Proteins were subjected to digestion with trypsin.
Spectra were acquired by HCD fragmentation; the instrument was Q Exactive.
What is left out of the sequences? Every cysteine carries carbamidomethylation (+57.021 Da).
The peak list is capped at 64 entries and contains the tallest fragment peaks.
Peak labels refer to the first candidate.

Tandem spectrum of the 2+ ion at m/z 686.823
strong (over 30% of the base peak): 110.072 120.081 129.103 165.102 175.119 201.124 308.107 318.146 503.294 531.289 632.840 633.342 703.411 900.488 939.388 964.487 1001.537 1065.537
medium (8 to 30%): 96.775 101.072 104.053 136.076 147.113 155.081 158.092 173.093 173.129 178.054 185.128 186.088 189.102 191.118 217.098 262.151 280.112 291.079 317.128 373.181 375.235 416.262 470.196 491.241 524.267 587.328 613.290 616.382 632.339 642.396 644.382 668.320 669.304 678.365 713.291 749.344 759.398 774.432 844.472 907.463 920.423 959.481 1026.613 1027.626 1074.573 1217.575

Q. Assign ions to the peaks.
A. 175.12 (y1 +R), 262.15 (y2 +S), 375.24 (y3 +L), 503.29 (y5 +GA), 616.38 (y6 +L), 703.41 (y7 +S), 907.46 (y9 +GM(ox)), 964.49 (y10 +G), 1065.54 (y11 +T), 613.29 (y12++ +C), 308.11 (b2 +FC), 158.09 (y1-NH3), 900.49 (y10-CH4SO), 1001.54 (y11-CH4SO), 524.27 (y11-H2O++), 280.11 (a2), 104.05 (immonium M), 120.08 (immonium F)

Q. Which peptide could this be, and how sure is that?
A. FCTGGM(ox)SLGALSR
Probability: 99%
Other contenders: none